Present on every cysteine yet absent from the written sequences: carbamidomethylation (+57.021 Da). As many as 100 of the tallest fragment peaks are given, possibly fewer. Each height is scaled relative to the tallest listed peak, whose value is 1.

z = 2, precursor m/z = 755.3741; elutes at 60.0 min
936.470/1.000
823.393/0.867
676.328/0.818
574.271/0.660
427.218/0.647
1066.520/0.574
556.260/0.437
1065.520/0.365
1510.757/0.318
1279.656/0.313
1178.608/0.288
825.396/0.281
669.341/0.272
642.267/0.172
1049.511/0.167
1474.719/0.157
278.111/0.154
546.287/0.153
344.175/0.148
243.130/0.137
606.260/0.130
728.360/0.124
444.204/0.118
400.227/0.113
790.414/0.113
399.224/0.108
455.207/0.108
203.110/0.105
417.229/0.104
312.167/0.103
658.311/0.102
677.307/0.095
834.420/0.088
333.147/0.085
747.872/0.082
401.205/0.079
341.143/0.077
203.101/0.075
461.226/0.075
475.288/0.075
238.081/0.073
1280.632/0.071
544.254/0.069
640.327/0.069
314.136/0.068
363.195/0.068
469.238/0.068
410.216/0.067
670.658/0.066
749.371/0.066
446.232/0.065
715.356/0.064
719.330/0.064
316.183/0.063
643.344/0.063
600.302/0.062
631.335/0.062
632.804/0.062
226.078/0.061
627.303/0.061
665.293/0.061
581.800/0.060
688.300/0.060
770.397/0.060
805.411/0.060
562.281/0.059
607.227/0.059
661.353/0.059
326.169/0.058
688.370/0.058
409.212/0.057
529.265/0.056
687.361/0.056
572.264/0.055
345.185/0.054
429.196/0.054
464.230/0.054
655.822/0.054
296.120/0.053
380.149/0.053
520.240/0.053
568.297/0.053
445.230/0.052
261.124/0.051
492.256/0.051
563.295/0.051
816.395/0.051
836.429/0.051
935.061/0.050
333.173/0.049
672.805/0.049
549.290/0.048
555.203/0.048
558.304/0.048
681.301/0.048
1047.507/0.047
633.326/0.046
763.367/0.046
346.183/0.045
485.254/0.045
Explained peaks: 333.173 y3; 461.226 y4; 562.281 y5; 676.328 y6; 823.393 y7; 936.470 y8; 1065.520 y9; 1178.608 y10; 1279.656 y11; 640.327 y11^2; 445.230 b4; 574.271 b5; 687.361 b6; 834.420 b7; 1049.511 b9; 444.204 y4-NH3; 658.311 y6-H2O; 1047.507 y9-H2O; 631.335 y11-H2O^2; 314.136 b3-H2O; 427.218 b4-H2O; 556.260 b5-H2O; 669.341 b6-H2O; 203.101 a2
Match: ETTLEIFNTQDAK (high)
Modifications: none
Bonds covered: 9 of 12
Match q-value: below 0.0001
Neutral mass: 1508.734 Da
Stretches of unproven order: E1-T2, D11-K13

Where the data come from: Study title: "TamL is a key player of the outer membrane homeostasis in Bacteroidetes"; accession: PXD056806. The origin of the sample is Flavobacterium johnsoniae. Recorded for this sample: medium: CYE medium. enzyme=trypsin. Instrument | timsTOF Pro.